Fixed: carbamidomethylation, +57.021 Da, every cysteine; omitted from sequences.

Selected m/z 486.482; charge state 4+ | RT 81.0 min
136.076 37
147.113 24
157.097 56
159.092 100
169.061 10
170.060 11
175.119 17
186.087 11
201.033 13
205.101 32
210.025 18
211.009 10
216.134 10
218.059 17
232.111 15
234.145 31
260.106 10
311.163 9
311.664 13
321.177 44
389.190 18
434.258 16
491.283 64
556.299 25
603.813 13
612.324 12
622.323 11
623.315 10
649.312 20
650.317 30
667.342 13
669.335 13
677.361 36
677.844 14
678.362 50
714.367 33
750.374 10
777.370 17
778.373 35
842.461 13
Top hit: GCGQCVLYYKGTPFHR - 0.90
Modifications: only the fixed ones | Molecular formula: C86H127N25O23S2 | Theoretical neutral mass: 1941.8978 Da | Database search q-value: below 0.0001 | Protein's organism: Leishmania tarentolae
Interpreted peaks: 136.076 (imm. Y); 175.119 (y1); 218.059 (b2); 556.299 (y4); 714.367 (y6); 842.461 (y7)
Another precursor seems to contribute: TMRPYQWGLSSK [z=3] - 147.113 (y1); 234.145 (y2); 321.177 (y3); 434.258 (y4); 491.283 (y5); 649.312 (b5); 677.361 (y6); 777.370 (b6)

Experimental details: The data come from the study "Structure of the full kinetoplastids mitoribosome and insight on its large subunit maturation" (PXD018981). Species in the dataset: Leishmania tarentolae and Trypanosoma cruzi cruzi. Protease for the digest: trypsin. Spectra from Q Exactive, fragmentation method HCD.